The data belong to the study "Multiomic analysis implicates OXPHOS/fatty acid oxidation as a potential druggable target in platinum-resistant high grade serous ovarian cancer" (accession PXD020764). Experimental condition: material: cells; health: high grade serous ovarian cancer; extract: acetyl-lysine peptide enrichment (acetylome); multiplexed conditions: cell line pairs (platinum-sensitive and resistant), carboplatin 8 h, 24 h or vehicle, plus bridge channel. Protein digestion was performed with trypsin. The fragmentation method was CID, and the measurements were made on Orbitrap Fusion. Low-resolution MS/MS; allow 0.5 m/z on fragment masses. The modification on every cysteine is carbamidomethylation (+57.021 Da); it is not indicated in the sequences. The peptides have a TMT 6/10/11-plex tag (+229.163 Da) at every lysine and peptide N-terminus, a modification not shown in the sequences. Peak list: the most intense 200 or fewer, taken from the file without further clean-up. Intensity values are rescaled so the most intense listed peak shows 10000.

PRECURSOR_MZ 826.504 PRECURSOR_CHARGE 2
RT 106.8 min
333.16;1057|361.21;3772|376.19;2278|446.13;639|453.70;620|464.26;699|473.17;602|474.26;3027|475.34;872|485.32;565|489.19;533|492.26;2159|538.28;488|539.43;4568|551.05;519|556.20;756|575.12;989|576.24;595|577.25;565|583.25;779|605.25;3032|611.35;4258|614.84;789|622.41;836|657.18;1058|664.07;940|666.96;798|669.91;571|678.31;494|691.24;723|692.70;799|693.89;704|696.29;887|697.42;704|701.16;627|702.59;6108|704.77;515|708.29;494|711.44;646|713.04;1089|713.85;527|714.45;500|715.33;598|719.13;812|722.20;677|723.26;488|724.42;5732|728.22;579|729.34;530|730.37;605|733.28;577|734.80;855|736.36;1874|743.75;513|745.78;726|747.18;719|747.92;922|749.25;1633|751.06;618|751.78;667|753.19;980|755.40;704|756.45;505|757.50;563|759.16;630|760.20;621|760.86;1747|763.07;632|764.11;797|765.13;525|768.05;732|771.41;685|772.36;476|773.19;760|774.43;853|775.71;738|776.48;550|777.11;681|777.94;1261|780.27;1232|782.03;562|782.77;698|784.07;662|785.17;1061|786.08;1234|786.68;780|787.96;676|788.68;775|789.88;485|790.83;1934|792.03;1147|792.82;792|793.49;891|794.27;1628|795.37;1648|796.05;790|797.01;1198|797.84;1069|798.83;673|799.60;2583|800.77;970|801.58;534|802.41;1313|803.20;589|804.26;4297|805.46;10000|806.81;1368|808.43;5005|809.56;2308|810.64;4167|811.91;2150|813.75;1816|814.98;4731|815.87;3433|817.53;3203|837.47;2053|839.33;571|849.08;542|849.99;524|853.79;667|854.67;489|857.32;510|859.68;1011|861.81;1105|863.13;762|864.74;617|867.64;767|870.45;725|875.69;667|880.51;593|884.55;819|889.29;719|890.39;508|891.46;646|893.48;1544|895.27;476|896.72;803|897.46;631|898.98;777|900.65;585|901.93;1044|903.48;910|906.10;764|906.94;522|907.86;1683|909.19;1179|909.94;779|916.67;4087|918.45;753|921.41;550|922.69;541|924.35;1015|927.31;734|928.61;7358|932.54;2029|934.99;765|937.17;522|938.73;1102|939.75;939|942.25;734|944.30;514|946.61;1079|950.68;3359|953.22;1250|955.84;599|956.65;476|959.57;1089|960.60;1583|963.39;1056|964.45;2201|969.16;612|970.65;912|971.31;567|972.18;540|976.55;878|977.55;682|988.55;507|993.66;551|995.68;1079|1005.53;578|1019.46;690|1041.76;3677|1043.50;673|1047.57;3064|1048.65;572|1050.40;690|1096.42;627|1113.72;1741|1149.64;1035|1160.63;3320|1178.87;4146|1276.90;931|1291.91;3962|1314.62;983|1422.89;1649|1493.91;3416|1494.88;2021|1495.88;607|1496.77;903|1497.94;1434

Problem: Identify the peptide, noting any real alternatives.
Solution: MIHILLYYK
How sure: 99%

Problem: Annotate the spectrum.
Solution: 333.16: a1; 361.21: b1; 376.19: y1; 474.26: b2; 475.34: b2 isotope; 539.43: y2; 611.35: b3; 702.59: y3; 724.42: b4; 817.53: prec-H2O++; 837.47: b5; 928.61: y5; 950.68: b6; 1041.76: y6; 1113.72: b7; 1178.87: y7; 1276.90: b8; 1291.91: y8

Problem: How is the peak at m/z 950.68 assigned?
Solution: The annotation at m/z 950.68 is b6, which stands for the first 6 residues (MIHILL), charge 1+.

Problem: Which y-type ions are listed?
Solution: y1, y2, y3, y5, y6, y7 and y8.

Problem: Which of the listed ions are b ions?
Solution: b1, b2, b3, b4, b5, b6, b7 and b8.